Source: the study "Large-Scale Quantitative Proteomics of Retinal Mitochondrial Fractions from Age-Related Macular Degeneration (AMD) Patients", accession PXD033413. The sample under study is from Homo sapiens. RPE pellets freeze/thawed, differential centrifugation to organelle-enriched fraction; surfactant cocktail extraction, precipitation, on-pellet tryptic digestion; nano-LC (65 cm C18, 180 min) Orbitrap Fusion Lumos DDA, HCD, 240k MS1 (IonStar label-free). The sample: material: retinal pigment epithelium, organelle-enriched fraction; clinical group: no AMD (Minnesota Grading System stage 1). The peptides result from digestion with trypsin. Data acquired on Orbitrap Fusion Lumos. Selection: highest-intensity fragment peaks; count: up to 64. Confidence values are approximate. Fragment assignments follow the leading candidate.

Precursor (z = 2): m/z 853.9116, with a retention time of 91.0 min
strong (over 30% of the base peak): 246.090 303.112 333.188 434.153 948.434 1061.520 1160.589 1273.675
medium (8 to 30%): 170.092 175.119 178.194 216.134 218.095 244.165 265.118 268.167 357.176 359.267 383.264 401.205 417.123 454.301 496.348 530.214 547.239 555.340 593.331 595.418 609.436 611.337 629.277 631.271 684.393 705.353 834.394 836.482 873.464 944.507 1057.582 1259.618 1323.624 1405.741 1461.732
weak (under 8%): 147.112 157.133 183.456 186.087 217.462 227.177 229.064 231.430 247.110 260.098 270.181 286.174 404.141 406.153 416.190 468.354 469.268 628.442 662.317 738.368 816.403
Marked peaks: y1 = 175.119, a2 = 218.095, b2-17 = 229.064, b2 = 246.090, b3 = 303.112, y3 = 333.188, internal-INE = 357.176, b4-17 = 417.123, b4 = 434.153, b5-17 = 530.214, b5 = 547.239, b6-17 = 629.277, y7 = 705.353, y8 = 834.394, y9 = 948.434, y10 = 1061.520, y11 = 1160.589, b12 = 1259.618, y12 = 1273.675, y14 = 1461.732
Candidate sequences:
#1 NMGMIVINEGSLDGTR, very high, 99%
Chemical formula: C69H119N21O25S2
Theoretical neutral mass: 1705.8127 Da
Explained intensity: 60%
Source protein: Phospholipid-transporting ATPase IA (ATP8A1, Q9Y2Q0)
Protein positions: 705-720
Protein's organism: Homo sapiens
Observed mass: 1705.809 Da
Order taken from the database: N1-M2, G10-L12, G14-T15